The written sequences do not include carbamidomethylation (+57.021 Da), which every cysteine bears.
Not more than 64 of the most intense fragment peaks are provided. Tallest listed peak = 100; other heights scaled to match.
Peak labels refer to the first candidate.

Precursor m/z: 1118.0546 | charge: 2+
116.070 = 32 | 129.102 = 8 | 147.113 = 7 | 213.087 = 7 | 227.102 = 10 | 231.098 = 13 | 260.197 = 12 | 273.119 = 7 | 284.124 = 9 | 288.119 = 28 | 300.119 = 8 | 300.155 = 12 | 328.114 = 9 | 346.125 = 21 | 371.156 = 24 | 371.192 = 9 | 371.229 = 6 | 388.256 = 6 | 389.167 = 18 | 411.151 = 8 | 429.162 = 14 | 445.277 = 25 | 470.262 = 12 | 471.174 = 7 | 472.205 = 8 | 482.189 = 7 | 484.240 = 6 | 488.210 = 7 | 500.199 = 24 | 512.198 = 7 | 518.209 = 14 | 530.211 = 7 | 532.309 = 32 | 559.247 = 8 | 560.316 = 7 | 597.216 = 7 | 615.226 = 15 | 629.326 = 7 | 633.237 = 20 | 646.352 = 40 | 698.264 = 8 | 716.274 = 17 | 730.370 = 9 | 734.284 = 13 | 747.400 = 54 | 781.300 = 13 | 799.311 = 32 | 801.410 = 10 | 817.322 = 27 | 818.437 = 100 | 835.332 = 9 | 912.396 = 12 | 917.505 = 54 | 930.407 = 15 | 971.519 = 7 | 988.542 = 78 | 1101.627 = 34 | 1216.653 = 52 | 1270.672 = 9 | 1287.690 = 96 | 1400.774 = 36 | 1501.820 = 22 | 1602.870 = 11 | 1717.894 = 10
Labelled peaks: 147.11 y(1) +K, 260.20 y(2) +I, 388.26 y(3) +Q, 445.28 y(4) +G, 532.31 y(5) +S, 646.35 y(6) +N, 747.40 y(7) +T, 818.44 y(8) +A, 917.51 y(9) +V, 988.54 y(10) +A, 1101.63 y(11) +I, 1216.65 y(12) +D, 1287.69 y(13) +A, 1400.77 y(14) +I, 1501.82 y(15) +T, 1602.87 y(16) +T, 1717.89 y(17) +D, 288.12 b(3) +SGE[Methyl], 389.17 b(4) +T, 518.21 b(5) +E, 633.24 b(6) +D, 734.28 b(7) +T, 835.33 b(8) +T, 129.10 y(1)-H2O, 371.23 y(3)-NH3, 629.33 y(6)-NH3, 730.37 y(7)-NH3, 801.41 y(8)-NH3, 971.52 y(10)-NH3, 1270.67 y(13)-NH3, 371.16 b(4)-H2O, 500.20 b(5)-H2O, 615.23 b(6)-H2O, 716.27 b(7)-H2O, 817.32 b(8)-H2O, 930.41 b(9)-H2O, 213.09 int. TE-H2O, 231.10 int. TE, 273.12 int. SGQ, 300.16 int. IAD, 328.11 int. TED-H2O, 346.13 int. TED, 371.19 int. ADIA
Sequences that fit: {"SGE[Methyl]TEDTTIADIAVATNSGQIK": "85%"}
Modified residues: methylation on E3
Precursor mass error: +1.5 ppm
Bonds covered: 19 of 21
Protein: Enolase (eno, A0A2A6EF08)
Protein positions: 379-400
Order not fixed by the main ion series: S1-E3

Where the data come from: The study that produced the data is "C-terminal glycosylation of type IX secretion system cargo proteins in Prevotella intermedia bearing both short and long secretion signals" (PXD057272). The sample was prepared from Prevotella intermedia ATCC 25611 = DSM 20706. The peptides result from digestion with trypsin. MS instrument: Orbitrap Fusion Lumos.